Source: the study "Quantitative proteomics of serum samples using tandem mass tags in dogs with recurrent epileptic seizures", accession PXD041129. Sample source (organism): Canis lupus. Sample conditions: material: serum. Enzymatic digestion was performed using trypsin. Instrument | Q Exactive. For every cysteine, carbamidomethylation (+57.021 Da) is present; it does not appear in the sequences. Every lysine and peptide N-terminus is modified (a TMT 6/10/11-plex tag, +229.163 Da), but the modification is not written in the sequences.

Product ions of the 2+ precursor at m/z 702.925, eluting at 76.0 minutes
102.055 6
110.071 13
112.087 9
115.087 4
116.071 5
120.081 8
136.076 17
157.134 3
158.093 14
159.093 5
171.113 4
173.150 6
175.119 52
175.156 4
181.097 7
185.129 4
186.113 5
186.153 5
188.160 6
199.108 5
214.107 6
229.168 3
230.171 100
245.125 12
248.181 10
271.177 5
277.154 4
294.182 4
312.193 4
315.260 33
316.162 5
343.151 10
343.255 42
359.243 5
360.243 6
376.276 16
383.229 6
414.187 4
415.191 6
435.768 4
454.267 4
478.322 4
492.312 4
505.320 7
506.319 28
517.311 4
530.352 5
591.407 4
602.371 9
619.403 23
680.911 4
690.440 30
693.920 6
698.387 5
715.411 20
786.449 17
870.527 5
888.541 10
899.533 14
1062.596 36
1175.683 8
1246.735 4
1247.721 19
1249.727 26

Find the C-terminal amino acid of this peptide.
R (arginine).

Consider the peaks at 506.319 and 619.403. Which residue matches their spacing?
With a residue mass of 113.084, leucine or isoleucine (L/I) matches the gap of 113.084.

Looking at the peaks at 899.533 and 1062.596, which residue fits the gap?
A residue mass of 163.063, that of tyrosine (Y), matches the observed gap of 163.063.

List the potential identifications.
IYLAPTLAASR
Estimated confidence: confident, 99%
Lower-ranked matches: nothing close

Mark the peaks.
{"Imm-R-NH3": 112.087, "Imm-Y": 136.076, "LA-CO internal": 157.134, "y1-NH3": 158.093, "PT-CO internal": 171.113, "y1": 175.119, "PT-H2O internal": 181.097, "LA internal": 185.129, "PT internal": 199.108, "tag ion": 230.171, "y2-NH3": 245.125, "YL internal": 277.154, "PTL-H2O internal": 294.182, "PTL internal": 312.193, "a1": 315.260, "y3-NH3": 316.162, "b1": 343.255, "LAPT internal": 383.229, "PTLAA internal": 454.267, "a2": 478.322, "b2": 506.319, "y5": 517.311, "a3": 591.407, "b3": 619.403, "b4": 690.440, "prec-H2O++": 693.920, "y7-NH3": 698.387, "y7": 715.411, "y8": 786.449, "b6-H2O": 870.527, "b6": 888.541, "y9": 899.533, "y10": 1062.596}

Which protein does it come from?
C4a anaphylatoxin (LOC481722, A0A8P0PB17), residues 1170 to 1180 (other genes whose proteins hold it: 1).